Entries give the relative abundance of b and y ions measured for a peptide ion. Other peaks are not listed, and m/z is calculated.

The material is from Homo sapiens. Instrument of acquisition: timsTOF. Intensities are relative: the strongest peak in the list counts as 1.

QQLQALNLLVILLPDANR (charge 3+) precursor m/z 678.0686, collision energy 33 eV
(360.20 0.38) y3
(562.35 0.81) y10^2
(572.28 1.00) y5
(685.36 0.58) y6
(798.45 0.33) y7
(909.52 0.39) b8
(911.53 0.46) y8
(1010.60 0.34) y9
(1022.60 0.49) b9

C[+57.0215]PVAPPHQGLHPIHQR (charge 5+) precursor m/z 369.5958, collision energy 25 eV
(440.24 0.31) y3
(553.32 0.78) y4
(650.37 0.50) y5
(660.36 0.85) y11^2
(787.43 1.00) y6
(957.54 0.57) y8

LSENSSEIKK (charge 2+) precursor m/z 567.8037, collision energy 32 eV
(388.29 0.58) y3
(517.33 1.00) y4
(531.24 0.45) b5
(604.37 0.29) y5
(618.27 0.24) b6
(691.40 0.48) y6
(805.44 0.17) y7
(860.40 0.24) b8
(934.48 0.45) y8
(988.49 0.15) b9
(1021.52 0.27) y9

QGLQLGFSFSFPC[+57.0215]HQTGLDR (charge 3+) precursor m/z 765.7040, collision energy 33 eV
(290.15 0.22) y2
(299.17 0.32) b3
(427.23 0.22) b4
(460.25 0.31) y4
(493.73 0.33) y8^2
(540.31 0.44) b5
(542.25 0.79) y9^2
(561.30 0.56) y5
(597.34 0.27) b6
(615.79 0.45) y10^2
(659.30 0.41) y11^2
(689.36 0.33) y6
(732.84 0.56) y12^2
(744.40 0.22) b7
(776.35 0.72) y13^2
(826.42 0.18) y7
(849.89 0.24) y14^2
(878.40 1.00) y15^2
(934.94 0.24) y16^2
(978.50 0.14) b9
(986.45 0.20) y8
(998.97 0.23) y17^2
(1055.51 0.34) y18^2
(1065.54 0.18) b10
(1083.50 0.34) y9
(1084.02 0.59) y19^2
(1317.60 0.21) y11
(1698.77 0.11) y14

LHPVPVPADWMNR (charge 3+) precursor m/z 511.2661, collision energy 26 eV
(348.20 0.11) b3
(361.16 0.55) y5^2
(420.20 0.44) y3
(445.20 1.00) y7^2
(447.27 0.33) b4
(544.32 0.24) b5
(606.28 0.41) y4
(643.39 0.67) b6
(721.31 0.31) y5
(792.35 0.40) y6
(889.40 0.58) y7
(1085.52 0.17) y9

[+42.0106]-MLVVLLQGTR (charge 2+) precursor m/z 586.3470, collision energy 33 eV
(276.17 0.44) y2
(287.14 0.20) b2
(333.19 0.30) y3
(386.21 0.29) b3
(461.25 0.11) y4
(485.28 0.22) b4
(574.33 0.69) y5
(598.36 0.13) b5
(687.41 0.26) y6
(786.48 1.00) y7
(885.55 0.31) y8
(998.64 0.16) y9